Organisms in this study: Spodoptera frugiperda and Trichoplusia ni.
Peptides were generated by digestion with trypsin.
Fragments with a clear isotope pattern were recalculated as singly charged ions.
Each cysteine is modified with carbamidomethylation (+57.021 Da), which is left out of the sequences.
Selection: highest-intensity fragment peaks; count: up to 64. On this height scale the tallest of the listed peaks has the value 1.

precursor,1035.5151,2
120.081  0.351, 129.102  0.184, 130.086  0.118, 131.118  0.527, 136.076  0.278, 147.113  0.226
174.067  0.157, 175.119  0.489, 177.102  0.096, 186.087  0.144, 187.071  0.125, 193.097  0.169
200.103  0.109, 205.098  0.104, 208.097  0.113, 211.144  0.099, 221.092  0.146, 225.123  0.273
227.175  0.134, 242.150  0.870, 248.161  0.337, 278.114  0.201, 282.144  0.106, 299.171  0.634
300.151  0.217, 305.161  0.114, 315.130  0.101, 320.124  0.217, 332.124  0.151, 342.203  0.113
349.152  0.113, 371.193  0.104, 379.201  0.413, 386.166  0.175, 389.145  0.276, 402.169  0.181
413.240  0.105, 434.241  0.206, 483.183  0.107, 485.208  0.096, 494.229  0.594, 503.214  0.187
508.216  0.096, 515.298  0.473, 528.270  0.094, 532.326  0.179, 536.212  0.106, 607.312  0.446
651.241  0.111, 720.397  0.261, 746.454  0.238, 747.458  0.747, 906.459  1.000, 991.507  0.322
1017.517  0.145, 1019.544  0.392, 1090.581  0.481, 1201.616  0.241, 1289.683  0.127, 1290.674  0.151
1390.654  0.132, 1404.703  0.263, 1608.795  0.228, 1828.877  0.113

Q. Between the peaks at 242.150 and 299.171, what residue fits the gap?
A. With a residue mass of 57.021, glycine (G) matches the gap of 57.021.

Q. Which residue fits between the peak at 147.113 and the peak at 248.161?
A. The difference is 101.048, which corresponds to threonine (T), residue mass 101.048.

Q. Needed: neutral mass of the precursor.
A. 2069.016 Da, calculated as (m/z − 1.00728) × 2.

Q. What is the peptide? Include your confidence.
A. LQGYGFDAQAIGEIIDMTK (99%)

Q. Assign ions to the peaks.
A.
- y8, 906.459
- b2, 242.150
- b3, 299.171
- y4, 494.229
- y10, 1090.581
- y5, 607.312
- y3, 379.201
- y9, 1019.544
- imm(F), 120.081
- y2, 248.161
- imm(Y), 136.076
- b2-NH3, 225.123
- y13, 1404.703
- y6, 720.397
- y11-NH3, 1201.616
- y15, 1608.795
- y1, 147.113
- internal-GFD, 320.124
- internal-GYG, 278.114
- y1-H2O, 129.102
- internal-DAQA, 386.166
- internal-GY-CO, 193.097
- internal-GY, 221.092
- internal-QG, 186.087
- internal-II, 227.175
- y12, 1289.683
- internal-DA, 187.071
- y1-NH3, 130.086
- internal-QGY, 349.152
- internal-IID, 342.203
- y17, 1828.877
- internal-AQ, 200.103
- b3-NH3, 282.144
- internal-IGEI, 413.240
- internal-GF, 205.098
- internal-AIGE, 371.193
- internal-DAQ, 315.130
- internal-GF-CO, 177.102

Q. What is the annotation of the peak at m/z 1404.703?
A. That's y13 at m/z 1404.703, in other words the last 13 residues (DAQAIGEIIDMTK), charge 1+.

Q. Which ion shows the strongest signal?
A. The ion y8 gives the peak at m/z 906.459; it corresponds to the last 8 residues (GEIIDMTK), charge 1+.

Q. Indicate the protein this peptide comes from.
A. DNA primase large subunit (SFRICE_007768, A0A2H1WHY5, Spodoptera frugiperda), residues 402 to 420; the same sequence is also encoded elsewhere (other genes: 1).

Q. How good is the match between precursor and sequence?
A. The theoretical m/z is 1035.5142, which gives an error of +0.8 ppm.